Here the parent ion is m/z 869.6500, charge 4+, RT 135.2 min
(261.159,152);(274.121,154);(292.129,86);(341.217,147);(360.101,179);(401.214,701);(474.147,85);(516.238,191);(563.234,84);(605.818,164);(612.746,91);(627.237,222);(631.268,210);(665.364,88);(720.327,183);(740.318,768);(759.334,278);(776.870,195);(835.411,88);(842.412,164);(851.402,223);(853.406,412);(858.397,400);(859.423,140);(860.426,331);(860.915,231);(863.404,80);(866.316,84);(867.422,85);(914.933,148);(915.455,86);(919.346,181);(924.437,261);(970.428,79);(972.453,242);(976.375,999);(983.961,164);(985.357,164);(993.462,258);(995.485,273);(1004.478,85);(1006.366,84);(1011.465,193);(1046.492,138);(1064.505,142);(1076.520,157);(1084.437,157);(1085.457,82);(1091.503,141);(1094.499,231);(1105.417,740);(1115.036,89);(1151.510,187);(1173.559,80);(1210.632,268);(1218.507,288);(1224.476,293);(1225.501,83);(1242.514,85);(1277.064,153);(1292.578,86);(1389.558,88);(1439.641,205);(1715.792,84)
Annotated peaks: DED internal = 360.101, NDED internal = 474.147, b6 = 627.237, y6 = 665.364, y13^2+ = 720.327, b7 = 740.318, y14^2+ = 776.870, b8 = 853.406, y15^2+ = 858.397, y8 = 867.422, y16^2+ = 914.933, b9 = 924.437, y17^2+ = 972.453, y26^3+ = 993.462, y9 = 1004.478, b10 = 1011.465, y10 = 1091.503, y19^2+ = 1094.499, y20^2+ = 1151.510, y12 = 1292.578, y13 = 1439.641, y15 = 1715.792
Peptide call: SHDGTELLASYNDEDIYLFNSSHSDGAQYVK
Match probability: 90%
Modified residues: none
Chemical formula: C151H219N39O56
Precursor mass error: +6.4 ppm
Backbone bonds with an ion: 18 of 30
From protein: DDB1- and CUL4-associated factor 8 (DCAF8, Q5TAQ9)
Measured neutral mass: 3474.571 Da

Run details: Organism: Homo sapiens. Sample details: material: cultured cells; medium: RPMI 1640 with 10% fetal calf serum. Ions fragmented via HCD.